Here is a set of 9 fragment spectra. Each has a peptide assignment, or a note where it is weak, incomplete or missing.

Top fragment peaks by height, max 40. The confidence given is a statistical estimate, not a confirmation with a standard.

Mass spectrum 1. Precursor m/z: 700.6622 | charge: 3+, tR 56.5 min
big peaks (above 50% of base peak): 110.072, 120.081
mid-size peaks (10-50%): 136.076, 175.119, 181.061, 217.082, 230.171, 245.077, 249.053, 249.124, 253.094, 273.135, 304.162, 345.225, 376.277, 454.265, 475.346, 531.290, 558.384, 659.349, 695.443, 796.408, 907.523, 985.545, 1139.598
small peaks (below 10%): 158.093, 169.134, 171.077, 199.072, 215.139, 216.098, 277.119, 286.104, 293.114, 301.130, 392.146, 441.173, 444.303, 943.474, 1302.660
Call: DEIDSTHYPVFHQADAVR
How sure: 99%
Close rivals: none in contention
Modified residues: none; Theoretical neutral mass: 2098.9708 Da; Bonds covered: 9 of 17; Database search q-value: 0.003; Observed mass: 2098.965 Da; Residues whose order the peaks leave open: D1-E2, I3-H7, P9-V10, A14-D15, A16-V17
Fragment annotation: 110.07: Imm-H | 120.08: Imm-F | 136.08: Imm-Y | 158.09: y1-NH3 | 175.12: y1 | 217.08: a2 | 245.08: b2 | 273.14: internal-HY-CO | 301.13: internal-HY | 345.23: y3 | 441.17: internal-DSTH | 531.29: y5 | 659.35: y6 | 796.41: y7 | 943.47: y8 | 1139.60: y10 | 1302.66: y11

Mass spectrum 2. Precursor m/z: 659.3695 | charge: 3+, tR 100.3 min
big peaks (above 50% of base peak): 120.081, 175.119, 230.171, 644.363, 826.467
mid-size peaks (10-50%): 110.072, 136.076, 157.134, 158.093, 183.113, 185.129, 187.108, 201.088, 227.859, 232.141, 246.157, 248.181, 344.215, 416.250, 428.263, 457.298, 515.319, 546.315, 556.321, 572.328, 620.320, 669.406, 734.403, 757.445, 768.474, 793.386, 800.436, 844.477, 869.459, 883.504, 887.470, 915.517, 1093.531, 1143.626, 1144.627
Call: (tmt)-WVELSALDVLQM(ox)LGR with an M+1 precursor
How sure: 99%
Close rivals: none in contention
Modified residues: a TMT 6/10/11-plex tag on the N-terminus and oxidation on M12; Theoretical neutral mass: 1974.0811 Da; Bonds covered: 10 of 14; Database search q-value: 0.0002; Observed mass: 1975.087 Da (M+1 peak); Residues whose order the peaks leave open: L7-D8, V9-L10, Q11-L13
Fragment annotation: 158.09: y1-NH3 | 175.12: y1 | 230.17: cleaved tag | 232.14: y2 | 416.25: b1 | 428.26: y4-CH4SO | 515.32: b2 | 556.32: y5-CH4SO | 620.32: y5 | 644.36: b3 | 669.41: y6-CH4SO | 757.45: b4 | 768.47: y7-CH4SO | 826.47: b5-H2O | 844.48: b5 | 883.50: y8-CH4SO | 915.52: b6 | 1143.63: b8 | 1144.63: b8 isotope

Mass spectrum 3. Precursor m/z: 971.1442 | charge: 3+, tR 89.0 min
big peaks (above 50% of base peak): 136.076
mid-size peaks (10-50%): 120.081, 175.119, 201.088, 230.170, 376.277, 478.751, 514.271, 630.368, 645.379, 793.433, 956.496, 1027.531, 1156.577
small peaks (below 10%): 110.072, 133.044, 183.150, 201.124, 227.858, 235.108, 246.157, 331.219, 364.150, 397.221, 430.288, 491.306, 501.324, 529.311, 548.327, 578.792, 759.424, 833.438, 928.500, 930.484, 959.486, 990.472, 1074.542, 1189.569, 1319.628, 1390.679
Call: (tmt)-TVAEYYAEYAALFDGSGNNPGDK(tmt) with an M+1 precursor
How sure: 99%
Close rivals: none in contention
Modified residues: a TMT 6/10/11-plex tag on the N-terminus and a TMT 6/10/11-plex tag on K23; Theoretical neutral mass: 2909.4125 Da; Bonds covered: 17 of 22; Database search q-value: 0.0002; Observed mass: 2910.411 Da (M+1 peak); Residues whose order the peaks leave open: Y9-A10, A11-F13, G15-S16, G17-N18
Fragment annotation: 120.08: Imm-F | 136.08: Imm-Y | 201.09: internal-AE | 230.17: cleaved tag | 235.11: internal-YA | 246.16: y2²⁺ | 331.22: b1 | 364.15: internal-AEY | 376.28: y1 | 430.29: b2 | 491.31: y2 | 501.32: b3 | 548.33: y3 | 630.37: b4 | 645.38: y4 | 759.42: y5 | 793.43: b5 | 928.50: a6 | 930.48: y7 | 956.50: b6 | 1027.53: b7 | 1074.54: y9 | 1156.58: b8 | 1189.57: y10 | 1390.68: b10

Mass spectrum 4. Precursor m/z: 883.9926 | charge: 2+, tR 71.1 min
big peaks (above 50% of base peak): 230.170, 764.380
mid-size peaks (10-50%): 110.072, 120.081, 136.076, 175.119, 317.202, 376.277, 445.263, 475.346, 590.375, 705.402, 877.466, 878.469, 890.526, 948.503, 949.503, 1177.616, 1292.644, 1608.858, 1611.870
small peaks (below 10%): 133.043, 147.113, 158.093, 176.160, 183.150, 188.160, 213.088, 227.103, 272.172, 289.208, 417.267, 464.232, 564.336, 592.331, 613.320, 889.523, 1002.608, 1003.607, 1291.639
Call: (tmt)-SQFGDIAIDDVK(tmt) with an M+1 precursor
How sure: 99%
Close rivals: none in contention
Modified residues: a TMT 6/10/11-plex tag on the N-terminus and a TMT 6/10/11-plex tag on K12; Theoretical neutral mass: 1764.9664 Da; Bonds covered: 10 of 11; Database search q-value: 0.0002; Observed mass: 1765.971 Da (M+1 peak); Residues whose order the peaks leave open: G4-D5
Fragment annotation: 120.08: Imm-F | 230.17: cleaved tag | 289.21: a1 | 317.20: b1 | 376.28: y1 | 417.27: a2 | 445.26: b2 | 475.35: y2 | 564.34: a3 | 590.38: y3 | 592.33: b3 | 705.40: y4 | 764.38: b5 | 877.47: b6 | 878.47: b6 isotope | 889.52: y6 | 890.53: y6 isotope | 948.50: b7 | 949.50: b7 isotope | 1002.61: y7 | 1003.61: y7 isotope | 1291.64: b10 | 1292.64: b10 isotope

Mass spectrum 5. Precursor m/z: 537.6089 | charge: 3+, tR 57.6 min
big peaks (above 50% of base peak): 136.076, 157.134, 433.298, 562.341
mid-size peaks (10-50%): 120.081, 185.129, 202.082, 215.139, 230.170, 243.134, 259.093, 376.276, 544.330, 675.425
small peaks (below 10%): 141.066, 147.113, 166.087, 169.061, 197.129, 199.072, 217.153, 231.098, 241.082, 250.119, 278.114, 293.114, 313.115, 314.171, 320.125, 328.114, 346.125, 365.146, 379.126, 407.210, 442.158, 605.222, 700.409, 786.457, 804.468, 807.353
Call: ALEESNYELEGK(tmt)
How sure: 99%
Close rivals: none in contention
Modified residues: a TMT 6/10/11-plex tag on K12; Theoretical neutral mass: 1609.8038 Da; Bonds covered: 7 of 11; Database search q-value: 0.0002; Observed mass: 1609.805 Da; Residues whose order the peaks leave open: A1-L2, E4-Y7
Fragment annotation: 136.08: Imm-Y | 157.13: a2 | 185.13: b2 | 202.08: internal-SN | 215.14: internal-LE-CO | 217.15: y2²⁺ | 230.17: cleaved tag | 231.10: internal-EE-CO | 241.08: internal-EE-H2O | 243.13: internal-LE | 250.12: internal-NY-CO | 259.09: internal-EE | 278.11: internal-NY | 293.11: internal-YE | 314.17: b3 | 328.11: internal-EES-H2O | 346.13: internal-EES | 365.15: internal-SNY | 376.28: y1 | 433.30: y2 | 544.33: y3-H2O | 562.34: y3 | 675.43: y4 | 786.46: y5-H2O | 804.47: y5 | 807.35: b7

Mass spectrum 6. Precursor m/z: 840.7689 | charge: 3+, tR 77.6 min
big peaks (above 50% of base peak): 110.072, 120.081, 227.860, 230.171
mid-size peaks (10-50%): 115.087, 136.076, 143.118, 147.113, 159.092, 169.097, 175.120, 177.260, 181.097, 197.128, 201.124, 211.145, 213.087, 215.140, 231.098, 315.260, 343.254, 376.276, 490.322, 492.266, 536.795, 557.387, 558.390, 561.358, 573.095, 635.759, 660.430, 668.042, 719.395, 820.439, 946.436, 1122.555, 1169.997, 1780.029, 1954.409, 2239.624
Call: (tmt)-LFNDTTNSMASETFAVANK(tmt) with an M+1 precursor
How sure: 90%
Close rivals: none in contention
Modified residues: a TMT 6/10/11-plex tag on the N-terminus and a TMT 6/10/11-plex tag on K19; Theoretical neutral mass: 2518.2779 Da; Bonds covered: 8 of 18; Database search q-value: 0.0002; Observed mass: 2519.285 Da (M+1 peak); Residues whose order the peaks leave open: N3-D4, T6-S8, M9-A15, A17-N18
Fragment annotation: 120.08: Imm-F | 230.17: cleaved tag | 315.26: a1 | 343.25: b1 | 376.28: y1 | 490.32: b2 | 561.36: y3 | 660.43: y4 | 719.40: b4 | 820.44: b5 | 1122.56: b8

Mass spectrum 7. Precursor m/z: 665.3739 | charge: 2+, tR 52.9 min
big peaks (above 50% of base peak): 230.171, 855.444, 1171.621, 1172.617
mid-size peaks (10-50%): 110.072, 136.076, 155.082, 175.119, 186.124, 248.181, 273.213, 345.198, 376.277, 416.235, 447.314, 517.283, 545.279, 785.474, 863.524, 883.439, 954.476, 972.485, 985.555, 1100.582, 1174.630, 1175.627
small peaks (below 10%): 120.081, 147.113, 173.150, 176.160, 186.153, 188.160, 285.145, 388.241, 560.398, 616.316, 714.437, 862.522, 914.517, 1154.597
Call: (tmt)-DAEAN(-nh3)GIAK(tmt)
How sure: 75%
Close rivals: none in contention
Observed mass: 1328.733 Da
Fragment annotation: 230.17: cleaved tag | 345.20: b1 | 376.28: y1 | 388.24: a2 | 416.24: b2 | 447.31: y2 | 517.28: a3 | 545.28: b3 | 560.40: y3 | 616.32: b4 | 714.44: y5 | 785.47: y6 | 855.44: a7 | 883.44: b7 | 914.52: y7 | 954.48: b8 | 985.56: y8

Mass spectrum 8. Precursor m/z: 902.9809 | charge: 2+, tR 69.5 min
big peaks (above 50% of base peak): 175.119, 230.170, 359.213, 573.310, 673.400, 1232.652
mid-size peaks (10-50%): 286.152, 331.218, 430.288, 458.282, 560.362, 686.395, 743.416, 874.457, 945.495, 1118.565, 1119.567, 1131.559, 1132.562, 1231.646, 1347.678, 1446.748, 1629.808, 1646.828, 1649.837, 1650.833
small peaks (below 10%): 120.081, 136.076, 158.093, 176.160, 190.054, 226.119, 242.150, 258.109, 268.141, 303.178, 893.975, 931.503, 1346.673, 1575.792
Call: (tmt)-EVDIGMAADVGTLQR with an M+1 precursor
How sure: 99%
Close rivals: none in contention
Modified residues: a TMT 6/10/11-plex tag on the N-terminus; Theoretical neutral mass: 1802.9399 Da; Bonds covered: 10 of 14; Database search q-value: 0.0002; Observed mass: 1803.947 Da (M+1 peak); Residues whose order the peaks leave open: A8-D9, V10-L13
Fragment annotation: 158.09: y1-NH3 | 175.12: y1 | 230.17: cleaved tag | 242.15: internal-LQ | 258.11: internal-AAD | 286.15: y2-NH3 | 303.18: y2 | 331.22: a1 | 359.21: b1 | 430.29: a2 | 458.28: b2 | 573.31: b3 | 673.40: y6 | 686.40: b4 | 743.42: b5 | 874.46: b6 | 945.50: b7 | 1118.57: y11 | 1119.57: y11 isotope | 1131.56: b9 | 1132.56: b9 isotope | 1231.65: y12 | 1232.65: y12 isotope | 1346.67: y13 | 1347.68: y13 isotope

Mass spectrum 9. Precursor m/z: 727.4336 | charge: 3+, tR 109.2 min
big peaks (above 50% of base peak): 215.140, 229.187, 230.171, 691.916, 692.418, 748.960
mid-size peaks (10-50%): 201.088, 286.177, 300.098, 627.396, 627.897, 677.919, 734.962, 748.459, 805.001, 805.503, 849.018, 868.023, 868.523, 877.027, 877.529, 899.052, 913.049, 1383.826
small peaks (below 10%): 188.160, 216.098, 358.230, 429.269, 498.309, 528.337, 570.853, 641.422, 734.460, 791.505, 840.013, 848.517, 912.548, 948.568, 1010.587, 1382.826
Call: (tmt)-QAVITRELIEIISGAAALT(-h2o)
How sure: 85%
Close rivals: none in contention
Modified residues: a TMT 6/10/11-plex tag on the N-terminus and dehydration on T19; Theoretical neutral mass: 2179.2779 Da; Bonds covered: 14 of 18; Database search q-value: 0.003; Observed mass: 2179.279 Da; Residues whose order the peaks leave open: T5-L8, L18-T19
Fragment annotation: 215.14: y2 | 216.10: internal-SGA | 230.17: cleaved tag | 286.18: y3 | 358.23: b1 | 429.27: b2 | 528.34: b3 | 570.85: b8²⁺ | 627.40: b9²⁺ | 627.90: b9²⁺ isotope | 641.42: b4 | 691.92: b10²⁺ | 692.42: b10²⁺ isotope | 748.46: b11²⁺ | 748.96: b11²⁺ isotope | 805.00: b12²⁺ | 805.50: b12²⁺ isotope | 848.52: b13²⁺ | 868.02: b14-H2O²⁺ | 877.03: b14²⁺ | 912.55: b15²⁺ | 1010.59: b7-NH3 | 1382.83: b10 | 1383.83: b10 isotope

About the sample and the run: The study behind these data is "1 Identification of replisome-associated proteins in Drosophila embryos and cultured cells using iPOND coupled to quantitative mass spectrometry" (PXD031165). The sample analysed here came from Drosophila melanogaster. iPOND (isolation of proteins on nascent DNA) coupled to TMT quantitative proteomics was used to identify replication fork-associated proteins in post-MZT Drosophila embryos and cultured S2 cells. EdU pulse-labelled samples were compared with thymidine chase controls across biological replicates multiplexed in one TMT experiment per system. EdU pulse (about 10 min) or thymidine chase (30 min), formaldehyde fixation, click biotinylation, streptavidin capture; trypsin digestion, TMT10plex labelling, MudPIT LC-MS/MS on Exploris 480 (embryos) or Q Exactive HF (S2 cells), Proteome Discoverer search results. Sample details: extract: iPOND streptavidin pull-down of EdU-labelled nascent chromatin; multiplexed conditions: EdU pulse and thymidine chase replicates. Enzymatic digestion was performed using trypsin. Note that fragmentation was by HCD.